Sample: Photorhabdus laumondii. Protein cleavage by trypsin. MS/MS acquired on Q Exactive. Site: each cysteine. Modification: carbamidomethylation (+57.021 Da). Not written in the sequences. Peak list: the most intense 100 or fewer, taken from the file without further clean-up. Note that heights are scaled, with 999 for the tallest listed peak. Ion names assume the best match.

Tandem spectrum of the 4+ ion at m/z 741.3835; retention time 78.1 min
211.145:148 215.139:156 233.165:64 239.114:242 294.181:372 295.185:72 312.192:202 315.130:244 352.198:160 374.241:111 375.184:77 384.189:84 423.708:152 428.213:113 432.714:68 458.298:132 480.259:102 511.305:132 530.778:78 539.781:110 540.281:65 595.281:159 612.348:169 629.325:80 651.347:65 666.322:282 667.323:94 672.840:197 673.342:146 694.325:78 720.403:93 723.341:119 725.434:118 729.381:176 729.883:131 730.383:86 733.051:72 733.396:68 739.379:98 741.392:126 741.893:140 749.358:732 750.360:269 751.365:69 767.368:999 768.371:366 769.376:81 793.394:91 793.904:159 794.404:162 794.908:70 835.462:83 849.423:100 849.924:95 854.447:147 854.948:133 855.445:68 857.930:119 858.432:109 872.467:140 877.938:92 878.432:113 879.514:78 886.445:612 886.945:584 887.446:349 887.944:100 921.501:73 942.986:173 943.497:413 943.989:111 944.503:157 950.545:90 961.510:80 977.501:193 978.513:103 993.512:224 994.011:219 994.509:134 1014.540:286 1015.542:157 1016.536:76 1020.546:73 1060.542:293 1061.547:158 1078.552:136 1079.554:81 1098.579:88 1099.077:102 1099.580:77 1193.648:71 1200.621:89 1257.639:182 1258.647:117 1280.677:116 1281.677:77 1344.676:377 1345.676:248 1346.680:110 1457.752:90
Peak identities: 374.24 = y3, 511.31 = y4, 612.35 = y5, 725.43 = y6, 872.47 = y7, 943.50 = y8, 1014.54 = y9, 1200.62 = y10, 1257.64 = y11, 629.33 = y11++, 1344.68 = y12, 672.84 = y12++, 1457.75 = y13, 729.38 = y13++, 793.90 = y14++, 857.93 = y15++, 886.45 = y16++, 942.99 = y17++, 993.51 = y18++, 1098.58 = y20++, 239.11 = b2, 352.20 = b3, 480.26 = b4, 595.28 = b5, 666.32 = b6, 767.37 = b7, 384.19 = b7++, 432.71 = b8++, 977.50 = b9, 1078.55 = b10, 539.78 = b10++, 854.45 = y7-H2O, 879.51 = y8-CH4SO, 950.55 = y9-CH4SO, 1193.65 = y11-CH4SO, 1280.68 = y12-CH4SO, 849.42 = y15-NH3++, 877.94 = y16-NH3++, 961.51 = y18-CH4SO++, 749.36 = b7-H2O, 375.18 = b7-H2O++, 423.71 = b8-H2O++, 1060.54 = b10-H2O, 530.78 = b10-H2O++, 739.38 = a7, 741.39 = prec++++, 211.15 = internal PL, 215.14 = internal LT, 294.18 = internal TPL-H2O, 312.19 = internal TPL, 315.13 = internal QDA, 428.21 = internal LQDA, 295.19 = internal TPL-H2O iso1, 540.28 = b10++ iso1, 667.32 = b6 iso1, 673.34 = y12++ iso1, 729.88 = y13++ iso1, 730.38 = y13++ iso2, 750.36 = b7-H2O iso1, 751.37 = b7-H2O iso2, 768.37 = b7 iso1, 769.38 = b7 iso2, 794.40 = y14++ iso1, 794.91 = y14++ iso2, 849.92 = y15-NH3++ iso1, 855.45 = y7-H2O iso1, 858.43 = y15++ iso1, 878.43 = y16-NH3++ iso1, 886.95 = y16++ iso1, 887.45 = y16++ iso2, 887.94 = y16++ iso3, 944.50 = y8 iso1, 978.51 = b9 iso1, 994.01 = y18++ iso1, 994.51 = y18++ iso2, 1015.54 = y9 iso1, 1016.54 = y9 iso2, 1061.55 = b10-H2O iso1, 1079.55 = b10 iso1, 1099.08 = y20++ iso1, 1099.58 = y20++ iso2, 1258.65 = y11 iso1, 1281.68 = y12-CH4SO iso1, 1345.68 = y12 iso1, 1346.68 = y12 iso2
Peptide: THLQDATPLTLGQEISGWAAM[Oxidation]LTHNLK - very strong
Mods: oxidation on M21; Precursor error: +1.0 ppm; Intensity explained: 91%; From protein: Fumarate hydratase class II (fumC, Q7N4H8); Protein positions: 187-213; Species: Photorhabdus laumondii; Measured neutral mass: 2961.505 Da